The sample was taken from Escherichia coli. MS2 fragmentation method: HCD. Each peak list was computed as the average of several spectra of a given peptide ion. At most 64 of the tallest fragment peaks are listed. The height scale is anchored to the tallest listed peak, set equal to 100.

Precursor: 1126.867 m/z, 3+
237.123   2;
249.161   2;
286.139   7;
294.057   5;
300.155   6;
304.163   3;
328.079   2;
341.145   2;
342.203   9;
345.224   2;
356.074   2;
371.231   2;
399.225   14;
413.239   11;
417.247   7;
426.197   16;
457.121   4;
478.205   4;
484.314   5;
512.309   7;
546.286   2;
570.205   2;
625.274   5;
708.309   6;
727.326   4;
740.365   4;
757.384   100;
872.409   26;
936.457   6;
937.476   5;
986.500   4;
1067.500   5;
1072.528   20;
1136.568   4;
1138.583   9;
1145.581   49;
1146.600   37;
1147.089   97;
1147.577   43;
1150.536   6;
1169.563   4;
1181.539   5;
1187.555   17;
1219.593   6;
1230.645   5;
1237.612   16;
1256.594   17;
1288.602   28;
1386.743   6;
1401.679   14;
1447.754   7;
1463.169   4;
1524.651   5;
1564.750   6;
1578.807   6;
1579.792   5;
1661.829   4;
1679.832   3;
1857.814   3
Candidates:
- ILDAVPAGHDFTPLMTC[Dioxidation]YLTDSLDPNELER: 0.99
Modifications: dioxidation on C17 | Molecular formula: C147H228N36O51S2 | Calculated mass: 3377.5796 Da | Explained intensity: 50% | Cleavages seen: 18 of 29 | From protein: Dihydroorotase (pyrC, P05020) | Residues the ladder does not order: I1-D3, P6-F11, P13-L14, S22-L23, P25-N26, E29-R30
Marked peaks: 757.384 -> y(6) | 1288.602 -> y(11) | 872.409 -> y(7) | 1072.528 -> y(9) | 1187.555 -> y(10) | 1237.612 -> b(12) | 399.225 -> int. LDAV | 1401.679 -> y(12) | 413.239 -> b(4) | 342.203 -> b(3) | 512.309 -> b(5) | 1447.754 -> b(14) | 286.139 -> int. DAV | 417.247 -> y(3) | 1578.807 -> b(15) | 1564.750 -> y(13) | 1219.593 -> b(12)-H2O | 300.155 -> int. LDA | 484.314 -> a(5) | 1579.792 -> b(15) isotope | 625.274 -> int. PAGHDF | 1661.829 -> b(16)-H2O | 740.365 -> y(6)-NH3 | 1169.563 -> y(10)-H2O | 478.205 -> int. PAGHD | 1136.568 -> b(11) | 1679.832 -> b(16) | 304.163 -> y(2) | 341.145 -> int. PNE | 546.286 -> y(4)